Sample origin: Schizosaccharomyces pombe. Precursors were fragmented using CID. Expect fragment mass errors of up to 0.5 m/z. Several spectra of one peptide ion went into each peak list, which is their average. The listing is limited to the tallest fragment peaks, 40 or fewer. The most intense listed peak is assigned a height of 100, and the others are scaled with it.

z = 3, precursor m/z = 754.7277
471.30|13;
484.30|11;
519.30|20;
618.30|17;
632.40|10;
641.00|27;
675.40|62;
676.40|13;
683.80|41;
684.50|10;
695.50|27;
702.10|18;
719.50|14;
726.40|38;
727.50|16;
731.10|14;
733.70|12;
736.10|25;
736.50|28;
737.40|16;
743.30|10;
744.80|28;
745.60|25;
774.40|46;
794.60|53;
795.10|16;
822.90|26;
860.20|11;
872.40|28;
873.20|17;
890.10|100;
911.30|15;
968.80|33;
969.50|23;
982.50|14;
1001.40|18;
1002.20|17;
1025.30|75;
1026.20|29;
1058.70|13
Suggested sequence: VIISAPSKDAPM(+15.99)YVVGVNEEK
Match confidence: high, 99%
Molecular formula: C100H164N24O33S
Calculated monoisotopic mass: 2261.1613 Da
Matched intensity: 60%
Cleavages seen: 11 of 20
Fragment assignments: 519.30 [y4], 618.30 [y5], 675.40 [y6], 774.40 [y7], 641.00 [y11++], 733.70 [y13++], 890.10 [y16++], 968.80 [y18++], 1025.30 [y19++], 484.30 [b5], 982.50 [b10], 695.50 [b13++], 744.80 [b14++], 794.60 [b15++], 822.90 [b16++], 872.40 [b17++], 1058.70 [b20++], 736.10 [b14-H2O++]